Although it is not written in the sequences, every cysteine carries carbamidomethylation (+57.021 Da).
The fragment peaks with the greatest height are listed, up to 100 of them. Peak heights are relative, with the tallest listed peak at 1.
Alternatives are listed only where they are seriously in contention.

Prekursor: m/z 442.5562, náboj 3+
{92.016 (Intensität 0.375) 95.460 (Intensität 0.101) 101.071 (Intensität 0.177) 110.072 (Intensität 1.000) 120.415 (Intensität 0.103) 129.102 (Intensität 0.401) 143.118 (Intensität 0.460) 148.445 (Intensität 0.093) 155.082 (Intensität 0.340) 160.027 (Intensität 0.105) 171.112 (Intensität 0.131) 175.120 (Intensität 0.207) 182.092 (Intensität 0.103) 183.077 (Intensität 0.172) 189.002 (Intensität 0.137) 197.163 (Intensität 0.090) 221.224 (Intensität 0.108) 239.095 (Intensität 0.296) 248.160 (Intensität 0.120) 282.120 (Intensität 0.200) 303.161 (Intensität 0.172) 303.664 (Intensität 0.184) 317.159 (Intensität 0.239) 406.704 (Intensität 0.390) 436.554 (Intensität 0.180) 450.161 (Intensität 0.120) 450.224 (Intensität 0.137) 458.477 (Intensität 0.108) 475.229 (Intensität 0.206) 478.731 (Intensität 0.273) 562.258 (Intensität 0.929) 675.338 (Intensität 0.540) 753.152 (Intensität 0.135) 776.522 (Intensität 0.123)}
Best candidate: QAGLGSHLSGNER
Confidence: 0.99
Modifications: none | Intensity explained: 63% | Cleavages seen: 7 of 12 | Stretches of unproven order: Q1-L4, G10-E12
Matched peaks:
y1: 175.12
y4: 475.23
y5: 562.26
y6: 675.34
y7^2+: 406.70
y8^2+: 450.22
y9^2+: 478.73
b2-H2O: 182.09
b2-NH3: 183.08
b7-H2O^2+: 317.16
a1: 101.07
parent-H2O^3+: 436.55
internal GL-CO: 143.12
internal GL: 171.11
internal GSH: 282.12
immonium H: 110.07

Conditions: Species sampled: Sus scrofa domesticus. Experimental condition: material: decellularized heart extracellular matrix hydrogel. Enzyme used for proteolysis: trypsin. Spectra from Q Exactive HF, fragmentation method HCD.